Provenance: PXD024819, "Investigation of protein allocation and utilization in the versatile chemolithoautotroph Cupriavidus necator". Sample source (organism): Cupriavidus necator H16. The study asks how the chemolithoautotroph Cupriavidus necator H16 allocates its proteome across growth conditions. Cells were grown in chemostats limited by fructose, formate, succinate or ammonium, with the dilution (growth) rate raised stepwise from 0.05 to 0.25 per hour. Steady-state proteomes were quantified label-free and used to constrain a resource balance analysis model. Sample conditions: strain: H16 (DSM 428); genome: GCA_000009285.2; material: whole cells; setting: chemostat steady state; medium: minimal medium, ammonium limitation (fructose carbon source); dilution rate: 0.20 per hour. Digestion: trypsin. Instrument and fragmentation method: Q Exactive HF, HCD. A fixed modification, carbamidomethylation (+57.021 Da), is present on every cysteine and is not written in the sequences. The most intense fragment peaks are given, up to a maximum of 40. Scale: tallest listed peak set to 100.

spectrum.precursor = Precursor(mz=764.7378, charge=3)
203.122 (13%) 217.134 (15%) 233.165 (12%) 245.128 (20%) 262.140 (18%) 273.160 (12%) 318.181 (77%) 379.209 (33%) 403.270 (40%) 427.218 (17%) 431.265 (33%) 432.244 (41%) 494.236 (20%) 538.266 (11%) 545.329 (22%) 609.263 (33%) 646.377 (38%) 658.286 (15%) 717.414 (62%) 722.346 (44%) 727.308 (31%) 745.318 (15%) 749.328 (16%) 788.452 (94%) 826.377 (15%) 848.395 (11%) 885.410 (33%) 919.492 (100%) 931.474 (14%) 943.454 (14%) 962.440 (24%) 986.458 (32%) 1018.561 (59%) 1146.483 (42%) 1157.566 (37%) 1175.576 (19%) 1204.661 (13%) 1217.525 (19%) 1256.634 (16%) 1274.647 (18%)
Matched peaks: 262.14 -> y2, 432.24 -> y4, 545.33 -> y5, 646.38 -> y6, 717.41 -> y7, 788.45 -> y8, 919.49 -> y9, 1018.56 -> y10, 1204.66 -> y12, 931.47 -> y18 2+, 318.18 -> b3, 431.27 -> b4, 1175.58 -> b11, 1274.65 -> b12, 1157.57 -> b11-H2O, 1256.63 -> b12-H2O, 403.27 -> a4, 427.22 -> int PLTD, 658.29 -> int PLTDCA
Candidates, best first:
1. IGFIPLTDCASVVMAATLGLDK	near certain
Formula: C102H170N24O31S2
Calculated monoisotopic mass: 2291.1905 Da
Precursor mass error: +0.5 ppm
Backbone bonds with an ion: 12 of 21
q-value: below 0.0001
Source protein: ABC-type transporter, periplasmic component: NitT family (H16_A0359, Q0KER1)
Residues: 70-91
Taxon: Cupriavidus necator
Order taken from the database: I1-F3, P5-A10, G19-L20, D21-K22
Further peaks fit a co-eluting peptide: FGGVDCLVNLACTYLDDGFR, 3+, precursor 764.69. Ions: 379.21 -> y3, 494.24 -> y4, 609.26 -> y5, 722.35 -> y6, 749.33 -> b7, 848.40 -> b8, 885.41 -> y7, 962.44 -> b9, 986.46 -> y8, 1146.48 -> y9, 1217.53 -> y10